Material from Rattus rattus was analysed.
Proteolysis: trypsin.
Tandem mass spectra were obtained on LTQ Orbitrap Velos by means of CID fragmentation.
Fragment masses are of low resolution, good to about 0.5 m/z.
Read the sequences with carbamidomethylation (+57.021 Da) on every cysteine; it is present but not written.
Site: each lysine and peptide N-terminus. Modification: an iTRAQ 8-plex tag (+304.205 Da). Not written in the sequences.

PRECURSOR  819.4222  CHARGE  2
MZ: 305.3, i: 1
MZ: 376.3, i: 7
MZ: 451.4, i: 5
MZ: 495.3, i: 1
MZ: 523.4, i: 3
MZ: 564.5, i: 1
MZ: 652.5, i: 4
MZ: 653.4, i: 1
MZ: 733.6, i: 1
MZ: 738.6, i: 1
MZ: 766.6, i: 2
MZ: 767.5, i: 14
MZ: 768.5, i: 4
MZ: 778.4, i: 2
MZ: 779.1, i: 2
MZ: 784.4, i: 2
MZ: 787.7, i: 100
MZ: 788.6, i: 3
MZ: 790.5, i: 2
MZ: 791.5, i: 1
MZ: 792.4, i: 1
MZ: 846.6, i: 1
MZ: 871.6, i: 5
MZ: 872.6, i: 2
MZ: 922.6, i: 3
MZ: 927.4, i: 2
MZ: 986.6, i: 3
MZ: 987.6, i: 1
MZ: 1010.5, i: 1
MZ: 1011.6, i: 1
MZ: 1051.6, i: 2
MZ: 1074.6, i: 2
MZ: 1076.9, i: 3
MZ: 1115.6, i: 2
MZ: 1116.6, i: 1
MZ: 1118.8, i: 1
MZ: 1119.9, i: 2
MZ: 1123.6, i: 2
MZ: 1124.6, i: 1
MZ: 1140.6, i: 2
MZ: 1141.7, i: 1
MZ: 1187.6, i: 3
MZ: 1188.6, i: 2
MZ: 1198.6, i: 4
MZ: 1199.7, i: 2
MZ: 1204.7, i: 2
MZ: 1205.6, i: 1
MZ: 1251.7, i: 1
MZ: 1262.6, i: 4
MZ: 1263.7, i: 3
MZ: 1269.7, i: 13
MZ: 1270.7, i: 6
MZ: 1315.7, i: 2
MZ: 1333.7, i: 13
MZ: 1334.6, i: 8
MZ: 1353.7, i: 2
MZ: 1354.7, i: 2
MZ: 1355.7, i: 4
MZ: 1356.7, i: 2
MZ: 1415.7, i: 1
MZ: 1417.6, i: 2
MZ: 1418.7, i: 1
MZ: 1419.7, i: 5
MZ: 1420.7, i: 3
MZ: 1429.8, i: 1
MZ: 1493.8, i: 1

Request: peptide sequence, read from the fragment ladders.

The 2+ precursor at m/z 819.4222 corresponds to a neutral mass of 1636.830 Da.

y ions: C-terminus first, starting mass water plus a proton (19.018):
y1 451.4: +432.4 = K(+304.21)
y2 564.5: +113.1 = L/I
y4 871.6: +307.1 = maybe C(+57.02) + F, or C(+57.02) + M(+15.99); order not shown
y5 986.6: +115.0 = D
y6 1115.6: +129.0 = E
y7 1262.6: +147.0 = F
From the final y ion to the full peptide (MH+): 375.2 = A with the terminal +304.21

b-ion ladder, read starting at the N-terminus, from a single proton (1.007):
b1 376.3: +375.3 = A with the terminal +304.21
b2 523.4: +147.1 = F
b3 652.5: +129.1 = E
b4 767.5: +115.0 = D
b5 927.4: +159.9 = C(+57.02)
b6 1074.6: +147.2 = perhaps F, or M(+15.99)
b7 1187.6: +113.0 = L/I
Taking water and the last b ion from MH+ leaves 432.2 = K(+304.21)

What the steps support is AFEDC{147.2}LK; they leave the rest open. L is written for L/I.

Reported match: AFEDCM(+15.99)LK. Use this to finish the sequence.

- M(+15.99): calculated 147.035, observed 147.2
Its calculated mass is 1636.841 Da, and the precursor gives 1636.830.

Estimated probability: 0.99
Matched peaks: 451.4 -> y1; 564.5 -> y2; 871.6 -> y4; 986.6 -> y5; 1115.6 -> y6; 1262.6 -> y7; 376.3 -> b1; 523.4 -> b2; 652.5 -> b3; 767.5 -> b4; 927.4 -> b5; 1074.6 -> b6; 1187.6 -> b7; 653.4 -> b3 M+1; 768.5 -> b4 M+1; 872.6 -> y4 M+1; 987.6 -> y5 M+1; 1116.6 -> y6 M+1; 1188.6 -> b7 M+1; 1263.7 -> y7 M+1